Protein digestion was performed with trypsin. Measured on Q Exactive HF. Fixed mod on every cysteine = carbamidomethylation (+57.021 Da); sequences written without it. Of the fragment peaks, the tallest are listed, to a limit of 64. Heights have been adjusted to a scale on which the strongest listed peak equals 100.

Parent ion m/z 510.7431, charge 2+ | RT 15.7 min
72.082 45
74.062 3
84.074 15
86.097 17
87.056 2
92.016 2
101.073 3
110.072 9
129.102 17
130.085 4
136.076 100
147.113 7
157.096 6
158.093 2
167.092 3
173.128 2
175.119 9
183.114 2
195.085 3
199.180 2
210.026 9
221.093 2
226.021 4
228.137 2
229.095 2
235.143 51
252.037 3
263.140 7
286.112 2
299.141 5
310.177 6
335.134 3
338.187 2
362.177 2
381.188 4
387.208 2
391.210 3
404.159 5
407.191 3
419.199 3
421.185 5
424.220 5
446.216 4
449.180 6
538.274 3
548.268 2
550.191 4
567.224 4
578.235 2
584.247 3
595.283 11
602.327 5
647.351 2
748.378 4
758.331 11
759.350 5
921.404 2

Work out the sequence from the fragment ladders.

The uncharged mass of the precursor at m/z 510.7431 (2+) is 1019.472 Da.

y-ion series, C-terminus onward, starting at 19.018 (water plus a proton):
y1 147.113: +128.095 = K
y2 310.177: +163.064 = Y
y3 424.220: +114.043 = N
y5 595.283: +171.063 = a gap consistent with G + N
y7 921.404: +326.121 = maybe Y + Y
Last y -> MH+ (whole peptide): 99.07 = V

Sequence with mass gaps: V<326.121><171.063>NYK.

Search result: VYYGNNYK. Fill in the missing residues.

- YY: calculated 326.127, observed 326.121
- GN: calculated 171.064, observed 171.063
Total: 1019.471 Da calculated, 1019.472 Da from the precursor.

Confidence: near certain
Annotated peaks:
- 72.08: imm V
- 87.06: imm N
- 129.10: y1-H2O+
- 130.09: y1-NH3+
- 136.08: imm Y
- 147.11: y1+
- 221.09: int YG
- 229.10: int NN
- 235.14: a2+
- 263.14: b2+
- 310.18: y2+
- 335.13: int YGN
- 407.19: y3-NH3+
- 424.22: y3+
- 449.18: int YGNN
- 595.28: y5+
- 921.40: y7+